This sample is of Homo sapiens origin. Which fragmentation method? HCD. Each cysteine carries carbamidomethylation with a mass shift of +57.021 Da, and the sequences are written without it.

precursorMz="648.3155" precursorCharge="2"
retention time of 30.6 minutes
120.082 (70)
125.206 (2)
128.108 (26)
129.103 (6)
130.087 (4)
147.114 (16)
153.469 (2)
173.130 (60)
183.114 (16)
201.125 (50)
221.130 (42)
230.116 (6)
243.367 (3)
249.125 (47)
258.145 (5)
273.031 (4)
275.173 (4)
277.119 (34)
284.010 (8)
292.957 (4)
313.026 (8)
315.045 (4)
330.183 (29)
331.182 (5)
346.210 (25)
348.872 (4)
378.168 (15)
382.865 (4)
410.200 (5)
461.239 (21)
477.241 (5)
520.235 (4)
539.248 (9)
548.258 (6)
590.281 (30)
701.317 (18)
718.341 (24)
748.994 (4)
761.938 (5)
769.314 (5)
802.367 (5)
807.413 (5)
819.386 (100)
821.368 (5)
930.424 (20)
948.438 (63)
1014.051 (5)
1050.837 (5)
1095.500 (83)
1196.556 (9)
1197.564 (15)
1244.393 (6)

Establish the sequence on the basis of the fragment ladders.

The precursor's neutral mass is 1294.616 Da, given m/z 648.3155 and charge 2+.

With water plus a proton (19.018) as the starting point, the y ladder from the C-terminus reads:
y1 147.114: +128.096 = K
y2 275.173: +128.059 = Q
y3 346.210: +71.037 = A
y4 461.239: +115.029 = D
y5 590.281: +129.042 = E
y6 718.341: +128.060 = Q
y7 819.386: +101.045 = T
y8 948.438: +129.052 = E
y9 1095.500: +147.062 = F
y10 1196.556: +101.056 = T
Remainder from the last y ion to MH+: 99.07 = V

For the b series, read from the N-terminus and start from a proton (1.007):
b2 201.125: +200.118 = a gap, perhaps L/I + S, or T + V
b4 477.241: +276.116 = a gap, perhaps E + F

Peptide matched to the spectrum: VTFETQEDAQK, computed mass 1294.604 Da.

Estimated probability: 99%
Peak labels: 147.114 -> y(1), 275.173 -> y(2), 346.210 -> y(3), 461.239 -> y(4), 590.281 -> y(5), 718.341 -> y(6), 819.386 -> y(7), 410.200 -> y(7)^2+, 948.438 -> y(8), 1095.500 -> y(9), 548.258 -> y(9)^2+, 1196.556 -> y(10), 201.125 -> b(2), 477.241 -> b(4), 129.103 -> y(1)-18, 130.087 -> y(1)-17, 258.145 -> y(2)-17, 701.317 -> y(6)-17, 802.367 -> y(7)-17, 930.424 -> y(8)-18, 539.248 -> y(9)-18^2+, 183.114 -> b(2)-18, 330.183 -> b(3)-18, 173.130 -> a(2), 221.130 -> int. TF-28, 230.116 -> int. TQ, 249.125 -> int. TF, 277.119 -> int. FE, 378.168 -> int. TFE, 120.082 -> imm. F